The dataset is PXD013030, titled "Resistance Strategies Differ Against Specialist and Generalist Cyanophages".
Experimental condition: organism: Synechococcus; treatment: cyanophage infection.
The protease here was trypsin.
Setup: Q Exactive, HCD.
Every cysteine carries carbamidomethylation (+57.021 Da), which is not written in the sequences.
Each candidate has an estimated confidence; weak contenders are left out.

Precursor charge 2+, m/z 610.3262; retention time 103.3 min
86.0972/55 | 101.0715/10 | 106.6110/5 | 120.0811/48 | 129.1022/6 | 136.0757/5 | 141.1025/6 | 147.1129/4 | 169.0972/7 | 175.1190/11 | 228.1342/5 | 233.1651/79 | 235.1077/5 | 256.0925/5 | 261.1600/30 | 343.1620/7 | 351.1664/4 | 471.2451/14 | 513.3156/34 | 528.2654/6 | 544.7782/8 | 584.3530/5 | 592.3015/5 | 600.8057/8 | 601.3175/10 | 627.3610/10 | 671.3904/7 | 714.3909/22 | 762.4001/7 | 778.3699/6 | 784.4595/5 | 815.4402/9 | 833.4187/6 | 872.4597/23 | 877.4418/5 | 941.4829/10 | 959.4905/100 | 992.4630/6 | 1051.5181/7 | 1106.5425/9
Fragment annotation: 175.12 is y1, 513.32 is y5, 627.36 is y6, 714.39 is y7, 815.44 is y8, 872.46 is y9, 959.49 is y10, 261.16 is b2, 941.48 is y10-H2O, 471.25 is y10-H2O²⁺, 544.78 is y11-H2O²⁺, 233.17 is a2, 601.32 is parent-H2O²⁺, 235.11 is internal FS, 86.10 is L/I immonium, 120.08 is F immonium
Leading candidate: LFSGTSNPGLAR
Chance of being right: 99%
Other contenders: none
Modifications: none | Precursor mass error: +1.8 ppm | Explained intensity: 76% | Bonds covered: 7 of 11 | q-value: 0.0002 | Order not shown by the fragments: L1-F2, P8-A11
Likely co-fragmented peptide: LNDVEASTGWK [z=2] - 147.11 is y1, 228.13 is b2, 343.16 is b3, 778.37 is y7, 877.44 is y8, 992.46 is y9